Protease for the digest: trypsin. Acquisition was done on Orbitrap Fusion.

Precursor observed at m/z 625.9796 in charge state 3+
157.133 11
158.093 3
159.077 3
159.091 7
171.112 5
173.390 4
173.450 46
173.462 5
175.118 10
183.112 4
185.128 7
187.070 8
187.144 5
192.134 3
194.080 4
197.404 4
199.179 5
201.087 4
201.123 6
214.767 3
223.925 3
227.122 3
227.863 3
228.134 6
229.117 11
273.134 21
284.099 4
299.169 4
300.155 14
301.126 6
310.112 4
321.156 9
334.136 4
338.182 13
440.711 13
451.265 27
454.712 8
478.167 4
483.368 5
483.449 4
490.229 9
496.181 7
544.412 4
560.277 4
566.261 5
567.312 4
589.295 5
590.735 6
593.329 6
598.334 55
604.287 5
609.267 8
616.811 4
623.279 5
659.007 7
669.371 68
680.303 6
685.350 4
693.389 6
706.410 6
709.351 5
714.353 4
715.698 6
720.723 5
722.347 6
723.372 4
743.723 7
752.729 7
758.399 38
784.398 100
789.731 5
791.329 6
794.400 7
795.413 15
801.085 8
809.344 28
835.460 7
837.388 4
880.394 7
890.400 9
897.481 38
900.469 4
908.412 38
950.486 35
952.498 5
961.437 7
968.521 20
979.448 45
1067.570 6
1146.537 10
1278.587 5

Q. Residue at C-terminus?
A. R, that is, arginine.

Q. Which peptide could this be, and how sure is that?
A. ADGN[Deamidated]HLAEVALDAFIYR, probability 0.95

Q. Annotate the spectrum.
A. internal-LA-28 = 157.133; y(1)-17 = 158.093; a(2) = 159.077; internal-VA = 171.112; y(1) = 175.118; internal-LA = 185.128; b(2) = 187.070; internal-AE = 201.087; internal-EV-28 = 201.123; internal-EV = 229.117; internal-AEV = 300.155; internal-GN[Deamidated]H = 310.112; y(2)-17 = 321.156; y(2) = 338.182; y(3) = 451.265; b(9)^2 = 454.712; b(5)-18 = 478.167; b(10)^2 = 490.229; b(5) = 496.181; y(4) = 598.334; b(12)^2 = 604.287; b(6) = 609.267; y(5) = 669.371; b(7) = 680.303; y(6) = 784.398; b(8)-18 = 791.329; b(8) = 809.344; b(9)-18 = 890.400; y(7) = 897.481; b(9) = 908.412; b(10)-18 = 961.437; y(8) = 968.521; b(10) = 979.448; b(13) = 1278.587

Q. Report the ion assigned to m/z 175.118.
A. The identity of the m/z 175.118 peak is y(1): the last residue (R), charge 1+.